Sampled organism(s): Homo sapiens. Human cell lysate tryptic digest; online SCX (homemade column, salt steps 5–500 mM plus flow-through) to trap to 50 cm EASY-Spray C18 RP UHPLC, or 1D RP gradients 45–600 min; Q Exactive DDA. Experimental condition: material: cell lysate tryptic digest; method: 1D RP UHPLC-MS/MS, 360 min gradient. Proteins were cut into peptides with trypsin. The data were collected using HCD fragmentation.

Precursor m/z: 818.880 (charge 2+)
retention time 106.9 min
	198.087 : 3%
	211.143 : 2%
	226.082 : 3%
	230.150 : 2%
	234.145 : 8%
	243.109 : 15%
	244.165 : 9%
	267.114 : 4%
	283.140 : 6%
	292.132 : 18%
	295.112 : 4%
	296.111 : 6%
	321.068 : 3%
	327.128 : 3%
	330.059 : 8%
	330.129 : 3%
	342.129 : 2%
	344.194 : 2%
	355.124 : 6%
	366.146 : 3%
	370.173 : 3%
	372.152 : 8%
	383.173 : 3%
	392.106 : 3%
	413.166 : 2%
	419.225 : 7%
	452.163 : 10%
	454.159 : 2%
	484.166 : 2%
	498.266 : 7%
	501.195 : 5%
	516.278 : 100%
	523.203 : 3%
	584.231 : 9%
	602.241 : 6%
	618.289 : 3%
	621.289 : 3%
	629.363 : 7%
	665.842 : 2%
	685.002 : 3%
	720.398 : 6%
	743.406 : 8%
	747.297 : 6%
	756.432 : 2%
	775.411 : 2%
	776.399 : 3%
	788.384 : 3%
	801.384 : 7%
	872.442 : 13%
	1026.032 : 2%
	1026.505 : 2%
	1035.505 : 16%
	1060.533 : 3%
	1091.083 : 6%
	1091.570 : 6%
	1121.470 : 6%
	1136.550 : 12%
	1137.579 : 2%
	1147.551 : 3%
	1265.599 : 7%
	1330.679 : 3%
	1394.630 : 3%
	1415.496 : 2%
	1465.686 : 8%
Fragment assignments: int(IP) at 211.14, b2-NH3 at 226.08, y2 at 234.15, b2 at 243.11, int(PGQ) at 283.14, int(AEE) at 330.13, y3-H2O at 344.19, b3-NH3 at 355.12, int(PGQS) at 370.17, b3 at 372.15, y4 at 419.23, b4-NH3 at 484.17, y5-H2O at 498.27, b4 at 501.20, y5 at 516.28, int(EETY) at 523.20, b5-H2O at 584.23, b5 at 602.24, y6 at 629.36, y7 at 743.41, b6-H2O at 747.30, y8 at 872.44, y9 at 1035.51, b9 at 1121.47, y10 at 1136.55, y11 at 1265.60, y12 at 1394.63, y13 at 1465.69
Best candidate: (carb)-QAEETYENIPGQSK
Est. probability: 0.99
Modifications: carbamylation on the N-terminus
Elemental formula: C68H105N19O28
Bond coverage: 11 of 13
Source protein: Importin-5 (IPO5, O00410)
Position in protein: 28-41
Residues whose order the peaks leave open: G11-Q12, S13-K14